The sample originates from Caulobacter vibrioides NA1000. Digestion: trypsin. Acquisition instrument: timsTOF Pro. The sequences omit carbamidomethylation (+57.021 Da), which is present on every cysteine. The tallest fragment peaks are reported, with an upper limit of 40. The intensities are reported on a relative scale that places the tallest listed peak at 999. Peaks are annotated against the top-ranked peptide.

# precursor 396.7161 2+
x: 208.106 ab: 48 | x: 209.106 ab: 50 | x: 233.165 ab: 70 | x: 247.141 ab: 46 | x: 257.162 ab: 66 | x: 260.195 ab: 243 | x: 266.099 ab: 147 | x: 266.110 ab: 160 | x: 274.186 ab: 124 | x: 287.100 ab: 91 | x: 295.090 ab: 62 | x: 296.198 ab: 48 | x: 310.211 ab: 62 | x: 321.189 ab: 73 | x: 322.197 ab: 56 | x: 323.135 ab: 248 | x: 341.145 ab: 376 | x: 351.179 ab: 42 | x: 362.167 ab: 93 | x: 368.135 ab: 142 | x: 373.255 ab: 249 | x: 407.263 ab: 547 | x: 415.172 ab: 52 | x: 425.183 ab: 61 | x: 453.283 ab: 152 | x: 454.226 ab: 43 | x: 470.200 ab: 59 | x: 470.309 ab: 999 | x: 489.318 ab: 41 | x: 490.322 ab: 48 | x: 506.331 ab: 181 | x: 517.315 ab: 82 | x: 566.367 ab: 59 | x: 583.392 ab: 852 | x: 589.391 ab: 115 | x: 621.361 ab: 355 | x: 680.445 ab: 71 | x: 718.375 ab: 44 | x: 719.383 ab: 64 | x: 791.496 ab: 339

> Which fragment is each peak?
260.195 = y2, 407.263 = y3, 506.331 = y4, 621.361 = y5, 287.100 = b3, 718.375 = y6-NH3, 362.167 = internal DVF

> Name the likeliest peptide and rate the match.
GNDVFLK 0.95

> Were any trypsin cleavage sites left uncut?
Zero missed sites.

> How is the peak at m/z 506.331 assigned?
The peak at m/z 506.331 belongs to y4, i.e. the last 4 residues (VFLK), charge 1+.

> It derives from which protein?
Aconitate hydratase (acnA, A0A0H3CE29), residues 580 to 586.